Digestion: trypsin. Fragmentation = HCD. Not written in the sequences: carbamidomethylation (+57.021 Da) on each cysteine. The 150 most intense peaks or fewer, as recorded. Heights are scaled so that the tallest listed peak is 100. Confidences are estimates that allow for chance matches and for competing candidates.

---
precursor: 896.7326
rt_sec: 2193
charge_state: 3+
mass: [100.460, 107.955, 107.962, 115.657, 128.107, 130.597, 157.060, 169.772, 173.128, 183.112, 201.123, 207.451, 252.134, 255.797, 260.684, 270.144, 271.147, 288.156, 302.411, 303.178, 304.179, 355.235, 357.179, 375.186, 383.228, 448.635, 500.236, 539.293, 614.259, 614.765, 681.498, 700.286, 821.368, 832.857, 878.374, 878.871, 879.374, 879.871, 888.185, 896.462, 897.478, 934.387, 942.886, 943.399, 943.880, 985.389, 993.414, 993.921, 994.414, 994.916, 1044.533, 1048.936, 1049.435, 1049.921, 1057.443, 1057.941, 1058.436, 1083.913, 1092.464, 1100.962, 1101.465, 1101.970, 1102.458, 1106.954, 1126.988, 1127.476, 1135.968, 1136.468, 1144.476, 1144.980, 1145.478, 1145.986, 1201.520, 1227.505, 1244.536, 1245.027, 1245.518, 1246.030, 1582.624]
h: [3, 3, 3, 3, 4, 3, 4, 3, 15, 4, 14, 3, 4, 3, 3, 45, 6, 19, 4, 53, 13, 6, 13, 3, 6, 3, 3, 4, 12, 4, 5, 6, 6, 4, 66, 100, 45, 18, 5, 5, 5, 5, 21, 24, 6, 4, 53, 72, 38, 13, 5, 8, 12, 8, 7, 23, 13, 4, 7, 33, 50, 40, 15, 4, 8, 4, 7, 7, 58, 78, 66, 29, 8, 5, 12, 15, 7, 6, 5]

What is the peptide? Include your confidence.
LSSLSSQTEPTSAGDQYDCSRDQR
Est. probability: 99%

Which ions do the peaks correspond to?
303.18: y2
821.37: y6
614.26: y9^2
700.29: y11^2
878.37: y15^2
942.89: y16^2
993.41: y17^2
1057.44: y18^2
1100.96: y19^2
1144.48: y20^2
1244.54: y22^2
201.12: b2
288.16: b3
934.39: y16-NH3^2
1048.94: y18-NH3^2
1135.97: y20-NH3^2
183.11: b2-H2O
270.14: b3-H2O
383.23: b4-H2O
1126.99: b21-H2O^2
173.13: a2
357.18: int. PTSA
375.19: int. SSLS
271.15: b3-H2O M+1
304.18: y2 M+1
614.77: y9^2 M+1
878.87: y15^2 M+1
879.37: y15^2 M+2
879.87: y15^2 M+3
993.92: y17^2 M+1
994.41: y17^2 M+2
994.92: y17^2 M+3
1049.44: y18-NH3^2 M+1
1101.47: y19^2 M+1
1101.97: y19^2 M+2
1136.47: y20-NH3^2 M+1
1144.98: y20^2 M+1
1145.48: y20^2 M+2
1145.99: y20^2 M+3
1245.03: y22^2 M+1
1245.52: y22^2 M+2

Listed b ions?
b2 and b3.

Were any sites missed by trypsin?
The number of missed sites is 1: after R21.